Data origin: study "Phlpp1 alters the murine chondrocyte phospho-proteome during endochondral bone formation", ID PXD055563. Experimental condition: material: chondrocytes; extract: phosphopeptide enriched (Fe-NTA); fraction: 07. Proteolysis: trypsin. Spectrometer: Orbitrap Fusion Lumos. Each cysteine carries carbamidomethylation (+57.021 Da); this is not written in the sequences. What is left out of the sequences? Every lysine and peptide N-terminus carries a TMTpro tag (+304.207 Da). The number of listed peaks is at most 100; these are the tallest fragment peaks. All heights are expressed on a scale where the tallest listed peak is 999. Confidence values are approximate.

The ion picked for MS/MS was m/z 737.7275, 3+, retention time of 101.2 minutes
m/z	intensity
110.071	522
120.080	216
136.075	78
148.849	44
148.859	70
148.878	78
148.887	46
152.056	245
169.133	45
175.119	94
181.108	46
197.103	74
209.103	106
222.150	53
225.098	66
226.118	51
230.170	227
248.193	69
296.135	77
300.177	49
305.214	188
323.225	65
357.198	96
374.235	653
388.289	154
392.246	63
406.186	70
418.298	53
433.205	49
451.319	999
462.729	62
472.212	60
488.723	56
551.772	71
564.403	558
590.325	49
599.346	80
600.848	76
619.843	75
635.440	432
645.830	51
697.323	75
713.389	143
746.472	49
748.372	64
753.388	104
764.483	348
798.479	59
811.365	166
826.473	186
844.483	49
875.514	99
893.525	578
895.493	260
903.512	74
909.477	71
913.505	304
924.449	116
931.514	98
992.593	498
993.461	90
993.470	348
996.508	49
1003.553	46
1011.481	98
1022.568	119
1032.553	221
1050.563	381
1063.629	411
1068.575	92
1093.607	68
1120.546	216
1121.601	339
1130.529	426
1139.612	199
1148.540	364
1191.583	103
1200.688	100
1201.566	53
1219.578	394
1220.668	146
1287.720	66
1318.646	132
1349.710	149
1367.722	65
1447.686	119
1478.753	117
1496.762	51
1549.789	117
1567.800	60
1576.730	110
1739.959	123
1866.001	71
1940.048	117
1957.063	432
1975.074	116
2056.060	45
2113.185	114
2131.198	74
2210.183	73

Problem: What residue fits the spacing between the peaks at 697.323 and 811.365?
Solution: Observed difference: 114.042. Matching residue: asparagine (N). Residue mass: 114.043.

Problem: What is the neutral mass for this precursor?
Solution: That works out to 2210.161 Da: (m/z − 1.00728) × 3.

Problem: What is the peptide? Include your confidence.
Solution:
1. S(+79.97)PQNLSHAVEEALK - almost certain, 99%

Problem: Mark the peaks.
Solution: 110.071 H immonium | 181.108 int(HA-CO) | 197.103 int(SH-CO) | 209.103 int(HA) | 225.098 int(SH) | 226.118 int(PQ) | 296.135 int(SHA) | 305.214 whole tag | 374.235 y4-NH3 2+ | 451.319 y1 | 472.212 b1 | 564.403 y2 | 599.346 b3-H3PO4 | 600.848 y8 2+ | 635.440 y3 | 697.323 b3 | 713.389 b4-H3PO4 | 746.472 y4-H2O | 764.483 y4 | 811.365 b4 | 826.473 b5-H3PO4 | 875.514 y5-H2O | 893.525 y5 | 913.505 b6-H3PO4 | 924.449 b5 | 992.593 y6 | 993.470 b6-H2O | 1011.481 b6 | 1050.563 b7-H3PO4 | 1063.629 y7 | 1120.546 a7 | 1121.601 b8-H3PO4 | 1130.529 b7-H2O | 1148.540 b7 | 1191.583 a8 | 1200.688 y8 | 1201.566 b8-H2O | 1219.578 b8 | 1220.668 b9-H3PO4 | 1287.720 y9 | 1318.646 b9 | 1349.710 b10-H3PO4 | 1447.686 b10 | 1478.753 b11-H3PO4 | 1549.789 b12-H3PO4 | 1576.730 b11 | 1739.959 y13

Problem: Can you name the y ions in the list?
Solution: y1, y2, y3, y4, y5, y6, y7, y8, y9 and y13.

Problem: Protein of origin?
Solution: Symplekin (Sympk, Q80X82), residues 1260 to 1273.

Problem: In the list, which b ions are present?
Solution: b1, b3, b4, b5, b6, b7, b8, b9, b10 and b11.

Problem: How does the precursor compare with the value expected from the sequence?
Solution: Referenced to the computed m/z of 737.7271, the error is +0.6 ppm.